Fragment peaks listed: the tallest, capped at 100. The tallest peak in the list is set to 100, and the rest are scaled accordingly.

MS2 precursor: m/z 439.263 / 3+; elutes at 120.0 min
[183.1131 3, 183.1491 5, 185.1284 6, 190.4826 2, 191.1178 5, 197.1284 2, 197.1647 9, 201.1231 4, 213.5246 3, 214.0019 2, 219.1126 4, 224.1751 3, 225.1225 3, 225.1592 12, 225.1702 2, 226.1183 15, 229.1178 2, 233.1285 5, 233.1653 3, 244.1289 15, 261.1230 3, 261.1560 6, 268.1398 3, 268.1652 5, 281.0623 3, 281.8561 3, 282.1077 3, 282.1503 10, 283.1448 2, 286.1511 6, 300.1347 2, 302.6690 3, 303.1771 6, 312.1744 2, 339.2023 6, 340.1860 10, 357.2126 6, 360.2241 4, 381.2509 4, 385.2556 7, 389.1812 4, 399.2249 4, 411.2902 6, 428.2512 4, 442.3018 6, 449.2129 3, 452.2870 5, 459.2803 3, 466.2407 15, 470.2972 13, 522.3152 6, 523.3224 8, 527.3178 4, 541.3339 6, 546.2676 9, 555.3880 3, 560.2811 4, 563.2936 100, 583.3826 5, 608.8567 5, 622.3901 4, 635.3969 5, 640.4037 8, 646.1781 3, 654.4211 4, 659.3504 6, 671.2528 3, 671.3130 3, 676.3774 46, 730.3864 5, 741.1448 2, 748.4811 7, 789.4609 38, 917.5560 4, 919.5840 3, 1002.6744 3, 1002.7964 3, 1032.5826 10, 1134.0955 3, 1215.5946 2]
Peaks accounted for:
- 563.2936: y4
- 676.3774: y5
- 789.4609: y6
- 466.2407: y3
- 244.1289: internal-DK
- 470.2972: internal-LDKL
- 1032.5826: y8
- 282.1503: y4++
- 546.2676: y4-NH3
- 640.4037: b6
- 659.3504: y5-NH3
- 286.1511: y2-NH3
- 357.2126: internal-LDK
- 185.1284: internal-AL
- 303.1771: y2
- 608.8567: y10++
- 233.1285: internal-PY-CO
- 201.1231: internal-LD-CO
- 428.2512: internal-ALDK
- 622.3901: b6-H2O
- 389.1812: internal-PYQ
- 399.2249: b4
- 917.5560: y7
- 527.3178: b5
- 459.2803: y7++
- 449.2129: y3-NH3
- 261.1230: internal-PY
- 229.1178: internal-LD
Peptide matches: {"VALDKLLPYQR": "firm, 99%"}
Modified residues: none; Chemical formula: C61H102N16O16; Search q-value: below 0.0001; Protein match: Pyruvate, phosphate dikinase (ppd, Q8KBV0); Protein's organism: Chlorobaculum tepidum; Measured neutral mass: 1314.767 Da; Residues the ladder does not order: A2-L3, Q10-R11

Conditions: Derived from Chlorobaculum tepidum TLS. Sample details: material: whole cell lysate; time: 40 hours post incubation. Digestion of the proteins employed trypsin. Tandem mass spectra were obtained by HCD.